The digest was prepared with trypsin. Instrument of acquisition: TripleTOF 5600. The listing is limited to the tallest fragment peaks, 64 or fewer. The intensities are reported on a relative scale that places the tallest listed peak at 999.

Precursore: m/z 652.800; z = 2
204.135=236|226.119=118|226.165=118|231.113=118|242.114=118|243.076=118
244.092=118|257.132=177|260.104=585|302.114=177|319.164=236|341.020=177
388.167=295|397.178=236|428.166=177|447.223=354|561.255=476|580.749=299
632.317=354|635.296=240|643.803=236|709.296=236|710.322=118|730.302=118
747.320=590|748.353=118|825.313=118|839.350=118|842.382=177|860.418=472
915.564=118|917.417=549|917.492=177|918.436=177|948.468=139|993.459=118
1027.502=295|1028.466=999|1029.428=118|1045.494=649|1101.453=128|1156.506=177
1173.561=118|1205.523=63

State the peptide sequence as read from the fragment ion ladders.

Precursor neutral mass is 1303.585 Da (m/z 652.800, charge state 2+).

y ladder, read from the C-terminal end, beginning with water plus a proton (19.018):
y2 204.135: +185.117 = maybe G + K; order not shown
y3 319.164: +115.029 = D
y4 447.223: +128.059 = Q
y5 561.255: +114.032 = N
y? 747.320: +186.065 = maybe W, or A + D, or E + G; order not shown
y? 860.418: +113.098 = L/I
y? 1045.494: +185.076 = maybe A + N, or G + Q; order not shown
y? 1173.561: +128.067 = Q
From the final y ion to the whole peptide (MH+): 131.03 = M

b-ion series, N-terminus onward, starting at 1.007 (a proton):
b2 260.104: +259.097 = maybe C(+57.02) + V, or M + Q; order not shown
b3 388.167: +128.063 = Q
b? 1101.453: +713.286 = a gap of unknown composition
Gap from the last b ion to MH+ - H2O: 185.13 = maybe G + K; order not shown

Across the two ladders, b 388.167 to the complement of y 860.418: 57.01 = G

Putting the steps together: MQQGL[gap 186.065]NQD[gap 185.117]. This is not a full sequence. L is written for L/I.

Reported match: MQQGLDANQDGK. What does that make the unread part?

186.065 Da is DA, whose residues add up to 186.064.
185.117 Da is GK, whose residues add up to 185.116.
Total: 1303.583 Da calculated, 1303.585 Da from the precursor.

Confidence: 99%
Annotated peaks:
  204.135 y2
  243.076 b2-NH3
  244.092 internal QD
  260.104 b2
  319.164 y3
  388.167 b3
  428.166 b4-NH3
  447.223 y4
  561.255 y5
  643.803 precursor-H2O²⁺
  730.302 y7-NH3
  747.320 y7
  860.418 y8
  917.417 y9
  1028.466 y10-NH3
  1045.494 y10
  1101.453 b10
  1156.506 y11-NH3
  1173.561 y11